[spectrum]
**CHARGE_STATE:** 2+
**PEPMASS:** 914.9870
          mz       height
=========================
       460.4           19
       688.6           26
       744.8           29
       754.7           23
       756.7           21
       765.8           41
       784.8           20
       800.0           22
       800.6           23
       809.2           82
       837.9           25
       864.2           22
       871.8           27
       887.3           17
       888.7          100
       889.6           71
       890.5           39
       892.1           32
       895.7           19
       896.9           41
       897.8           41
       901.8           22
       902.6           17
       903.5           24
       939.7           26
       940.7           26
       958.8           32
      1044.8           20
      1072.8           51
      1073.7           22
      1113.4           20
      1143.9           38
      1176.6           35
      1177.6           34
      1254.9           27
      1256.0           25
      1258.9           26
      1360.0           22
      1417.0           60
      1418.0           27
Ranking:
  IVSIGTDANGNVDIAELK, confident
Chemical formula: C78H133N21O29
Matched intensity: 42%
Cleavages seen: 11 of 17
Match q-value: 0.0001
Residues whose order the peaks leave open: I1-V2, N11-V12, D13-I14, A15-K18
Fragment ions:
460.4 → y4
688.6 → y6
901.8 → y8
958.8 → y9
1072.8 → y10
1143.9 → y11
1258.9 → y12
1360.0 → y13
1417.0 → y14
765.8 → y15 2+
809.2 → y16 2+
871.8 → b9
940.7 → y9-H2O
756.7 → y15-H2O 2+
1073.7 → y10 13C
1418.0 → y14 13C

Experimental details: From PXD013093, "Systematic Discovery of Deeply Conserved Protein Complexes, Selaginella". The sample was obtained from Selaginella moellendorffii. Conditions of this sample: run type: fraction series; material: green tissue; extract: native protein extract, size exclusion chromatography; fraction: SEC fraction 26. Protein cleavage by trypsin. Instrument | Orbitrap Fusion Lumos. The fragment scans are low resolution (about ±0.5 m/z).